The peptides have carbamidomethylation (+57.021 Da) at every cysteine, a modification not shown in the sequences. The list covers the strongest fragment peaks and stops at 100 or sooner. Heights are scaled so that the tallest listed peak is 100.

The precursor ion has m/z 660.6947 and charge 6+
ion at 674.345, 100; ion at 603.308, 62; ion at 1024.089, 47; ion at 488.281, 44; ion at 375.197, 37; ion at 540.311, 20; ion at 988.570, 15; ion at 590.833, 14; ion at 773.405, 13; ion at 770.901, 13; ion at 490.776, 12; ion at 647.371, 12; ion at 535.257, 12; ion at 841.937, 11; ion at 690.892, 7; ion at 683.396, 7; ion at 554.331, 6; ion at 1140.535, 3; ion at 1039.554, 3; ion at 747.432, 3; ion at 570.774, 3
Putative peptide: AHKRPGYVAVTLSLKPTGVAPGDVTDKQLDAVADLAER
Conf.: 90%
Close rivals: -
Modifications: none
Elemental formula: C174H288N50O55
Backbone bonds with an ion: 13 of 37
Protein match: Sulphite reductase hemoprotein, beta subunit (cysI, Q88KB9)
Location: 326-363
Residues the ladder does not order: A1-G6, Y7-A9, L12-S13, K15-V19, P21-A31, A36-R38
Assigned peaks:
m/z 375.20: y3
m/z 488.28: y4
m/z 490.78: b9(2+)
m/z 540.31: b10(2+)
m/z 590.83: b11(2+)
m/z 603.31: y5
m/z 647.37: b6
m/z 674.35: y6
m/z 690.89: b13(2+)
m/z 747.43: b14(2+)
m/z 773.41: y7
m/z 988.57: b19(2+)
m/z 1024.09: b20(2+)

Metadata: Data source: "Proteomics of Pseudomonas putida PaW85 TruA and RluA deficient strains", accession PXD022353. Source organism: Pseudomonas putida KT2440. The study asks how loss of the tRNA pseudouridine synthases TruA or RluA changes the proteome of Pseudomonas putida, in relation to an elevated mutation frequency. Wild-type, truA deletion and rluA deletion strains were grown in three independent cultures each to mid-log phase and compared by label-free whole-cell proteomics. Sample conditions: strain: PaW85 (KT2440 isogenic); material: whole cells; genotype: rluA deletion; medium: M9 glucose + casamino acids; time: mid-log phase. Protein cleavage by trypsin. These spectra were measured on LTQ Orbitrap XL.